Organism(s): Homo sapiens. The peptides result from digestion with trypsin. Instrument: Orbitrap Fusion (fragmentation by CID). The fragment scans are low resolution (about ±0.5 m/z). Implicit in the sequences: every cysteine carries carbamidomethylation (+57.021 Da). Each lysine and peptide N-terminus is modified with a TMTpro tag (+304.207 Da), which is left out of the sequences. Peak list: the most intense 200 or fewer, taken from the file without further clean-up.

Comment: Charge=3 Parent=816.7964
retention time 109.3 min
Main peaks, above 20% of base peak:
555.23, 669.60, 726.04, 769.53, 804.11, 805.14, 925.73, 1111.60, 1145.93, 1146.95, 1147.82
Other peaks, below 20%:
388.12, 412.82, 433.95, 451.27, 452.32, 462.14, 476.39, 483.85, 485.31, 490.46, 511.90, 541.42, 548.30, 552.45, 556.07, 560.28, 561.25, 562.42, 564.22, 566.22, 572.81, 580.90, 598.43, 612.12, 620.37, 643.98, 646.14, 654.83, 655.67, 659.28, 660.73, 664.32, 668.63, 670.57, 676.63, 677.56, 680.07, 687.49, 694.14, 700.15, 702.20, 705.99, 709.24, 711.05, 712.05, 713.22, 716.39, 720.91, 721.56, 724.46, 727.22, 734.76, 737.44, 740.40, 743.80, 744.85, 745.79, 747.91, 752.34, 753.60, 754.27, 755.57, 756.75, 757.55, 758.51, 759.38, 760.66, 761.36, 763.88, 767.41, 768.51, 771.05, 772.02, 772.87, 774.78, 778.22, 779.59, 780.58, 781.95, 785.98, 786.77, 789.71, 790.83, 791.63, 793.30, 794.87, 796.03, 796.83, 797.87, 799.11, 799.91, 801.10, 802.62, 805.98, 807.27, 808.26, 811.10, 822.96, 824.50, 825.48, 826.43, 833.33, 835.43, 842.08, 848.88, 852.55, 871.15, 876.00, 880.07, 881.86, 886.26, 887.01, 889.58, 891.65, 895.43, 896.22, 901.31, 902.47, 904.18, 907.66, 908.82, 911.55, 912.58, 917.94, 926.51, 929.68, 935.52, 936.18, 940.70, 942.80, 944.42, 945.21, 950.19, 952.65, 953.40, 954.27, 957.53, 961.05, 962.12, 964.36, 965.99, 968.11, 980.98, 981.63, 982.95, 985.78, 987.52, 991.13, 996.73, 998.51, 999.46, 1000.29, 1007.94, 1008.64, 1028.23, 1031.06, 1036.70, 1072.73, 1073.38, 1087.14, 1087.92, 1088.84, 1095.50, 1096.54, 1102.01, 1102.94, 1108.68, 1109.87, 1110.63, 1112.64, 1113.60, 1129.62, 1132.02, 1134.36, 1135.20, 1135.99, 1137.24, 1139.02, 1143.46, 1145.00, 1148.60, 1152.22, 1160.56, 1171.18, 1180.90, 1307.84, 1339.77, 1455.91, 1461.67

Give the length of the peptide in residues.
14 residues in total.

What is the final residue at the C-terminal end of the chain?
Lysine, written K.

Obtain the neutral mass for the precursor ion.
A neutral mass of 2447.367 Da follows from (m/z − 1.00728) × 3.

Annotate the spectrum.
451.27,y1 +K
598.43,y2 +F
824.50,y4 +PE
911.55,y5 +S
998.51,y6 +S
1111.60,y7 +I
1339.77,y9 +ID
1007.94,y13 2+
555.23,b5 2+
612.12,b6 2+ +I
669.60,b7 2+ +D
726.04,b8 2+ +I
769.53,b9 2+ +S
804.11,b10-H2O 2+
912.58,y5 isotope
999.46,y6 isotope
1112.64,y7 isotope

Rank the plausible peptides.
EGAKDIDISSPEFK (99%)

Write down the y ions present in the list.
y1, y2, y4, y5, y6, y7, y9 and y13.

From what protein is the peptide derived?
Neuroblast differentiation-associated protein AHNAK (AHNAK, Q09666), residues 168 to 181.